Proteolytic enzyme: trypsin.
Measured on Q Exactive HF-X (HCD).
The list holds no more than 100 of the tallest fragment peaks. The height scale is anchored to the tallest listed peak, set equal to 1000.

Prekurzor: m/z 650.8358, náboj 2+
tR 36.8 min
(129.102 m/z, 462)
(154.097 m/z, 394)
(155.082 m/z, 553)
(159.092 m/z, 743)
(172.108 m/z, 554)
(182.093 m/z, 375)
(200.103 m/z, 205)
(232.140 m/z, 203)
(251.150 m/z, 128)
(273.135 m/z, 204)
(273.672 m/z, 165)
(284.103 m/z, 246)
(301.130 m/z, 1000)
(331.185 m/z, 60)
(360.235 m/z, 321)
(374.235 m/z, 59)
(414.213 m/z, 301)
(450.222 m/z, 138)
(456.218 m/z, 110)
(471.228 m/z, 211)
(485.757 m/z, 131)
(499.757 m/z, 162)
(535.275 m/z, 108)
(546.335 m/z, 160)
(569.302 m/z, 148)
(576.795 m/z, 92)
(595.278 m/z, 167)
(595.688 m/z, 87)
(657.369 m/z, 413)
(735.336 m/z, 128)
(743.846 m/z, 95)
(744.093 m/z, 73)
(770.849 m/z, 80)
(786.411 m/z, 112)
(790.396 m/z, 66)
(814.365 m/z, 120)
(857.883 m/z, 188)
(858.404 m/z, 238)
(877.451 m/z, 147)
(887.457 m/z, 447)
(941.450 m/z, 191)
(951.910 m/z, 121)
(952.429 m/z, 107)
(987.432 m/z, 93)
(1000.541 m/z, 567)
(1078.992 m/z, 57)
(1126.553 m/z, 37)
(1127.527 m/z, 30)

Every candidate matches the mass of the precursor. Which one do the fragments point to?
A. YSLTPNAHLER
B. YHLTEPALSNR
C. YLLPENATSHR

The answer is YHLTEPALSNR, option B.

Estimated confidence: 99%
Fragment assignments:
b2: 301.130
y9: 1000.541
y8: 887.457
y6: 657.369
b3: 414.213
a2: 273.135
y10(2+): 569.302
y7: 786.411
b10: 1126.553